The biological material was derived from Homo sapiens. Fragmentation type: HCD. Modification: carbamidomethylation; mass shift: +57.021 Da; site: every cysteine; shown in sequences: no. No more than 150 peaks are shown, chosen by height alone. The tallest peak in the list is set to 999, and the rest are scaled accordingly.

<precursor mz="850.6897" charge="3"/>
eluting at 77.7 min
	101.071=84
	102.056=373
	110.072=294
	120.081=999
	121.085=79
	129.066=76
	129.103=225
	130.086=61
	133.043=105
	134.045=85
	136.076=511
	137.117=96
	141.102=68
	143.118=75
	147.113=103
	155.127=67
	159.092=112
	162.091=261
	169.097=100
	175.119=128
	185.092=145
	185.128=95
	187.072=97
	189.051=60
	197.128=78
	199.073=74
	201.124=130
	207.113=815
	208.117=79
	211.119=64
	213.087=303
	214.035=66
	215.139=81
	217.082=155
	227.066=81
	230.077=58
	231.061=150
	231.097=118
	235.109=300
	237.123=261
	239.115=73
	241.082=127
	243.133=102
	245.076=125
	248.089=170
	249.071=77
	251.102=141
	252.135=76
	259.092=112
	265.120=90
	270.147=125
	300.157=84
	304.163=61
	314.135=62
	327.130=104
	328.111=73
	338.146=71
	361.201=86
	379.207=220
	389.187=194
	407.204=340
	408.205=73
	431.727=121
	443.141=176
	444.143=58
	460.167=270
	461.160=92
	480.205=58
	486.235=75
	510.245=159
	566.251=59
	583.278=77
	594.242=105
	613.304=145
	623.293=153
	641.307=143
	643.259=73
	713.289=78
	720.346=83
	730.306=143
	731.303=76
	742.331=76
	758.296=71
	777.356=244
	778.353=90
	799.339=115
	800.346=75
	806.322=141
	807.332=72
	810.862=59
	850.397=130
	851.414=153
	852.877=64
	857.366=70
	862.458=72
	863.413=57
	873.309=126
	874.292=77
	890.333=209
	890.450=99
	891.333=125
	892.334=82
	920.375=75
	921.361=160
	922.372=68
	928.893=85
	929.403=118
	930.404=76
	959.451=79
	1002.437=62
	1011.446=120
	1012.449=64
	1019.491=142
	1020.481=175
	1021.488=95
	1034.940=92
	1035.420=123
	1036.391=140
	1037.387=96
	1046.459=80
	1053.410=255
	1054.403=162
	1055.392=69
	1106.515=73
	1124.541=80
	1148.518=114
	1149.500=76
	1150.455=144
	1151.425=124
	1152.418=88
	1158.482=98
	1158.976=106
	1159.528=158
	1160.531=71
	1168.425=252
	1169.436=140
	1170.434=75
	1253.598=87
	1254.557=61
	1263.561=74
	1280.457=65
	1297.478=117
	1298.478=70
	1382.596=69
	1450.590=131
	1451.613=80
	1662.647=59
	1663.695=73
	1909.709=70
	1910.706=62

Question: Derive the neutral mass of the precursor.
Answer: Evaluating 3 × (m/z − 1.00728) gives 2549.047 Da.

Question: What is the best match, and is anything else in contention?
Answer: FSPATHPSEGLEEN[Deamidated]YCRNPDND
ID confidence: confident

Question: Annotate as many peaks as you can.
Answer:
imm(F): 120.081
a2: 207.113
imm(Y): 136.076
imm(E): 102.056
internal PATH: 407.204
b2: 235.109
imm(H): 110.072
y4: 460.167
y8: 1053.410
y4-NH3: 443.141
y2: 248.089
b6-H2O: 623.293
y2-NH3: 231.061
b6: 641.307
y8-NH3: 1036.391
internal PAT: 270.147
y10: 1297.478
y20++ isotope: 1158.976
imm(C(cam)): 133.043
internal NPD: 327.130
y20++: 1158.482
y8-NH3 isotope: 1037.387
internal EGL: 300.157
b7-H2O: 720.346
b11: 1124.541
a2 isotope: 208.117
imm(F) isotope: 121.085
y6-NH3: 713.289
internal PAT-H2O: 252.135
b5-H2O: 486.235
internal PATH isotope: 408.205
y10 isotope: 1298.478
y10-NH3: 1280.457
internal PSE: 314.135
a3: 304.163
y2-H2O: 230.077
internal YCR: 480.205
y4-NH3 isotope: 444.143

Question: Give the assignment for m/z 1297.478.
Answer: The ion observed at m/z 1297.478 is y10. It represents the last 10 residues (ENYCRNPDND), charge 1+.

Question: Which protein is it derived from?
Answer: Plasminogen (PLG, P00747), residues 137 to 158.

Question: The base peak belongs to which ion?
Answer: Identity of m/z 120.081: imm(F) - the immonium ion of phenylalanine.

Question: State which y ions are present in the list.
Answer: y2, y4, y8, y10 and y20.